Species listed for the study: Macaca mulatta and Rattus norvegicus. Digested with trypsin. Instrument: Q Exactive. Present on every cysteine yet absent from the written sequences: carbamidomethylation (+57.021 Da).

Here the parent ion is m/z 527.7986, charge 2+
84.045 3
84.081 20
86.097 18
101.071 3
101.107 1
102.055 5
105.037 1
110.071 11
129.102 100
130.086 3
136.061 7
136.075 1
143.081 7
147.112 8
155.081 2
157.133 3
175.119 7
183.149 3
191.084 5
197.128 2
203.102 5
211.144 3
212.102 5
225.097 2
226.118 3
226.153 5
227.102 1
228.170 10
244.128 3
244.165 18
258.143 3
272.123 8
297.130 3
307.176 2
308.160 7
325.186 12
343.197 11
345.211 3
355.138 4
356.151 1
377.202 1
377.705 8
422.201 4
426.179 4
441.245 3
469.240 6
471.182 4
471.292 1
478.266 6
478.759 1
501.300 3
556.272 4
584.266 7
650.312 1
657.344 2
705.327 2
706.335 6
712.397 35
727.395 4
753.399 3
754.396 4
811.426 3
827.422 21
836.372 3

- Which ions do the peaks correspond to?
  * 147.112 = y1 +K
* 244.165 = y2 +P
* 501.300 = y5 +SGL
* 712.397 = y7 +PN
* 827.422 = y8 +D
* 478.266 = y9++ +K
* 228.170 = b2 +VK
* 343.197 = b3 +D
* 811.426 = b8
* 129.102 = y1-H2O
* 130.086 = y1-NH3
* 226.153 = y2-H2O
* 211.144 = b2-NH3
* 325.186 = b3-H2O
* 258.143 = SGL internal
* 469.240 = PNSGL internal
* 84.081 = immonium K-NH3
* 86.097 = immonium L/I
* 101.107 = immonium K

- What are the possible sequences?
  VKDPNSGLPK
Confidence in the match: confident

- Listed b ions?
  b2, b3 and b8.